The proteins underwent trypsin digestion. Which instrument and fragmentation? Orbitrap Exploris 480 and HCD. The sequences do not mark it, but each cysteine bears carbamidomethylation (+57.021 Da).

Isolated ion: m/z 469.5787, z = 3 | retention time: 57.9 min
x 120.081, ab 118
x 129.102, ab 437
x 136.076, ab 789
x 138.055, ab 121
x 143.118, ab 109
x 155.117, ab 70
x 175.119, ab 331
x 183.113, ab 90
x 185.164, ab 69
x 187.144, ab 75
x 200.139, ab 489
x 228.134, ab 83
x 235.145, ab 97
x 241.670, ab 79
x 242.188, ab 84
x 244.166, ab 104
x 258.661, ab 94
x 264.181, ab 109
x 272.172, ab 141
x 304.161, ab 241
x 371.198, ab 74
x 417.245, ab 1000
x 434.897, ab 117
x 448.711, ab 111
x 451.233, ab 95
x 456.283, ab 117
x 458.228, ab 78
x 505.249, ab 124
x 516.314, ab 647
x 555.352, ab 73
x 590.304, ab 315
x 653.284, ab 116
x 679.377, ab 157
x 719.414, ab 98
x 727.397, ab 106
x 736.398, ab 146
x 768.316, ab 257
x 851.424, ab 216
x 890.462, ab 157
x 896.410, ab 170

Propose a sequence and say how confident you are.
#1 NIGIIKDSDFER [0.99]

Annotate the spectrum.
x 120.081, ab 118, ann imm F
x 129.102, ab 437, ann n/a
x 136.076, ab 789, ann n/a
x 138.055, ab 121, ann n/a
x 143.118, ab 109, ann n/a
x 155.117, ab 70, ann n/a
x 175.119, ab 331, ann y1
x 183.113, ab 90, ann n/a
x 185.164, ab 69, ann n/a
x 187.144, ab 75, ann n/a
x 200.139, ab 489, ann a2
x 228.134, ab 83, ann b2
x 235.145, ab 97, ann n/a
x 241.670, ab 79, ann n/a
x 242.188, ab 84, ann n/a
x 244.166, ab 104, ann n/a
x 258.661, ab 94, ann n/a
x 264.181, ab 109, ann n/a
x 272.172, ab 141, ann n/a
x 304.161, ab 241, ann y2
x 371.198, ab 74, ann n/a
x 417.245, ab 1000, ann n/a
x 434.897, ab 117, ann n/a
x 448.711, ab 111, ann y7^2+
x 451.233, ab 95, ann y3
x 456.283, ab 117, ann n/a
x 458.228, ab 78, ann n/a
x 505.249, ab 124, ann y8^2+
x 516.314, ab 647, ann n/a
x 555.352, ab 73, ann n/a
x 590.304, ab 315, ann y10^2+
x 653.284, ab 116, ann y5
x 679.377, ab 157, ann n/a
x 719.414, ab 98, ann n/a
x 727.397, ab 106, ann n/a
x 736.398, ab 146, ann n/a
x 768.316, ab 257, ann y6
x 851.424, ab 216, ann n/a
x 890.462, ab 157, ann n/a
x 896.410, ab 170, ann y7

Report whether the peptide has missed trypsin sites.
1, on the C-terminal side of K6.

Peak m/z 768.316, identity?
At m/z 768.316 the ion is y6, which denotes the last 6 residues (DSDFER), charge 1+.

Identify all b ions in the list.
b2.

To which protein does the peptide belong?
Ferric enterobactin receptor (pfeA_2, A0A6N2VIB1, Bacteroides intestinalis), residues 351 to 362; it is shared, with other genes numbering 7.